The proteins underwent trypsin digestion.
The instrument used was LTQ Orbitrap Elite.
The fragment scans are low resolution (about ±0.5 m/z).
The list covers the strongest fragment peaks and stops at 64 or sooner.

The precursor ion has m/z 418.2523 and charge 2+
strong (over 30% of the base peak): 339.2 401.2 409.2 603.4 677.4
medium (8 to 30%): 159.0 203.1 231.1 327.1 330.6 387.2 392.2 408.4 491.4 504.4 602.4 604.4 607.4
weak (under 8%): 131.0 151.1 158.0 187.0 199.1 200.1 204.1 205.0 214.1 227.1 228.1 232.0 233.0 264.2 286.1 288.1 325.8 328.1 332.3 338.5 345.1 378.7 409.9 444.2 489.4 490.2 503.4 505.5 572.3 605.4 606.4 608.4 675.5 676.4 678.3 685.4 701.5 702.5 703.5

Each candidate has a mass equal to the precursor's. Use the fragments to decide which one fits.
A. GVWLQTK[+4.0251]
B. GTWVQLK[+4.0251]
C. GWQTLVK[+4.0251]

Option B.

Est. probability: 98%
Matched peaks: parent-H2O(2+) = 409.2, y5 = 677.4, y5(2+) = 339.2, y4 = 491.4, b3-H2O = 327.1, y3 = 392.2, b4 = 444.2, b3 = 345.1, b6 = 685.4, y5+i = 678.3, b5 = 572.3, y2 = 264.2, a2 = 131.0, y1 = 151.1